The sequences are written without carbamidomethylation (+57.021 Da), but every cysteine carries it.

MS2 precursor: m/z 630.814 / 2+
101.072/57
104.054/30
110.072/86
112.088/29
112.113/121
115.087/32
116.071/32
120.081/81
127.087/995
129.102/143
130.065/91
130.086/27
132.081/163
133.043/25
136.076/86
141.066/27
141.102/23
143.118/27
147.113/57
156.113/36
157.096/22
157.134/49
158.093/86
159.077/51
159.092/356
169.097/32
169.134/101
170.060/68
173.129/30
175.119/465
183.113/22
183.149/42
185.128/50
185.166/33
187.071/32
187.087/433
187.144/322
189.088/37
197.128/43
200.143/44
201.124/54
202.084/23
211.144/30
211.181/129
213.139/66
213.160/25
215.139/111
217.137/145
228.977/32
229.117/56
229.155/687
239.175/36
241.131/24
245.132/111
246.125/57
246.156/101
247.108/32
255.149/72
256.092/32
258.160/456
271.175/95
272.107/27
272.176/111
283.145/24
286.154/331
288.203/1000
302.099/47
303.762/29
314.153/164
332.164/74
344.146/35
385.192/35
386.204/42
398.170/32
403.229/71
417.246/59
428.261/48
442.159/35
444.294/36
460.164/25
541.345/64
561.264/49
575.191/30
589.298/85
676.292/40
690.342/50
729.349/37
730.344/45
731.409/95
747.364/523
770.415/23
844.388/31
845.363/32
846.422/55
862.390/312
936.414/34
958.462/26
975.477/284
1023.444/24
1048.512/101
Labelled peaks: y1 +R 175.119; y2 +L 288.203; y3 +D 403.229; y5 +GE 589.298; y6 +T 690.342; y7 +G 747.364; y8 +D 862.390; y9 +I 975.477; b2 +VW 286.154; b7 729.349; y1-NH3 158.093; y2-NH3 271.175; y3-NH3 386.204; y7-NH3 730.344; y8-H2O 844.388; y8-NH3 845.363; a2 258.160; internal GED 302.099; R-NH3 immonium 112.088; W immonium 159.092
Match: VWIDGTGEDLR (99%)
Modifications: none; Elemental formula: C55H85N15O19; Intensity explained: 40%; Observed mass: 1259.613 Da; Termini: one end was not made by the enzyme; Order not shown by the fragments: V1-W2

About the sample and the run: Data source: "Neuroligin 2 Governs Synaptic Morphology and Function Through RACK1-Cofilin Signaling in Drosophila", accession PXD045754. Sampled organism(s): Drosophila melanogaster. The study asks how Drosophila Neuroligin 2 (DNlg2) controls F-actin assembly at the neuromuscular junction. Mass spectrometry was used to find DNlg2-interacting proteins. One experiment used GFP-Trap pull-down of EGFP-tagged DNlg2 against a GFP-only control. The other used GST pull-downs of the extracellular and intracellular DNlg2 fragments incubated with adult fly head lysate. Enzymatic digestion was performed using trypsin. Spectra were acquired by HCD fragmentation; the instrument was Q Exactive.